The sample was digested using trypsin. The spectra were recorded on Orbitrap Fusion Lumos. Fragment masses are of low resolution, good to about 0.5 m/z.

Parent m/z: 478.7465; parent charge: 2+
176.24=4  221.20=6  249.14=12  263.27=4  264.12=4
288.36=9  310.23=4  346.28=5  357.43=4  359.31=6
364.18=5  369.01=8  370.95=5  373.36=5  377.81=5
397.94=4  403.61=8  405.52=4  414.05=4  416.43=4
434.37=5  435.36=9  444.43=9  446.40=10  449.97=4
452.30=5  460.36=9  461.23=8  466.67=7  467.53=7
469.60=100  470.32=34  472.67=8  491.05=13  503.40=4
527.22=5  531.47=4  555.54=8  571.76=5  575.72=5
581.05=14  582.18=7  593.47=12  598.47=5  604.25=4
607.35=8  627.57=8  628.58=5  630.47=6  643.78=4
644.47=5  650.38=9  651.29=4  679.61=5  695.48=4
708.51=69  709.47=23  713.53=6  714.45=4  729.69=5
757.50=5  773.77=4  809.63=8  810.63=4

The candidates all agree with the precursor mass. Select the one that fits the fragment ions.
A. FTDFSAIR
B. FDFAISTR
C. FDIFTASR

Answer: A (FTDFSAIR).

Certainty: 99%
Ion assignments:
a2	221.20
b2	249.14
y2	288.36
b3-H2O	346.28
y3	359.31
b3	364.18
y4	446.40
precursor-H2O 2+	469.60
y5	593.47
b5	598.47
y6	708.51
y6 M+1	709.47